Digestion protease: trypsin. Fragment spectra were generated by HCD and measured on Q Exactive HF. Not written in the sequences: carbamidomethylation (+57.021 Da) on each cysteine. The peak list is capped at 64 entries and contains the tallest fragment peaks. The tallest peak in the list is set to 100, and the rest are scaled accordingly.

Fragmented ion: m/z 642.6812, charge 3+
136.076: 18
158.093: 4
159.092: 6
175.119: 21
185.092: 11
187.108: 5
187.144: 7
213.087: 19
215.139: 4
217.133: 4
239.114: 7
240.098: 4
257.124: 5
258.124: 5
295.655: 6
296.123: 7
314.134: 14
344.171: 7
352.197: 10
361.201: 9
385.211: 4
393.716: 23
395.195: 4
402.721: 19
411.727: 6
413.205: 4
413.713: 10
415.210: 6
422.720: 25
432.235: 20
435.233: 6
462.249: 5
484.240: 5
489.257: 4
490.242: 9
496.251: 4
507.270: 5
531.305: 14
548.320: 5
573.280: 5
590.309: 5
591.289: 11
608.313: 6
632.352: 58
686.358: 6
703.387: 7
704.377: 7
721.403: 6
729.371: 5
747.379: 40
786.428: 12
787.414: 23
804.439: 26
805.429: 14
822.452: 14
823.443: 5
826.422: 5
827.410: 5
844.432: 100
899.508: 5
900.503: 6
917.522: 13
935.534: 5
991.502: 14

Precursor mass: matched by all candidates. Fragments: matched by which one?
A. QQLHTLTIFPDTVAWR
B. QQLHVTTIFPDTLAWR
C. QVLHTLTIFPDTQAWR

The answer is QQLHTLTIFPDTVAWR, option A.

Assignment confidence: very high
Fragment assignments: 158.093: y_1-NH3; 159.092: imm W; 175.119: y_1; 185.092: internal-PD-CO; 187.144: internal-TL-CO; 213.087: internal-PD; 215.139: internal-TL; 239.114: b_2-H2O; 240.098: b_2-NH3; 257.124: b_2; 258.124: internal-AW; 295.655: b_5-H2O++; 296.123: internal-PDT-H2O; 314.134: internal-PDT; 344.171: y_2-NH3; 352.197: b_3-H2O; 361.201: y_2; 402.721: b_7-H2O++; 411.727: b_7++; 413.205: internal-PDTV; 413.713: y_7-H2O++; 415.210: y_3-NH3; 422.720: y_7++; 432.235: y_3; 484.240: internal-PDTVA; 489.257: b_4-H2O; 490.242: b_4-NH3; 496.251: y_8++; 507.270: b_4; 531.305: y_4; 590.309: b_5-H2O; 591.289: b_5-NH3; 608.313: b_5; 632.352: y_5; 703.387: b_6-H2O; 704.377: b_6-NH3; 721.403: b_6; 729.371: y_6-H2O; 747.379: y_6; 804.439: b_7-H2O; 805.429: b_7-NH3; 822.452: b_7; 826.422: y_7-H2O; 827.410: y_7-NH3; 844.432: y_7; 917.522: b_8-H2O; 935.534: b_8; 991.502: y_8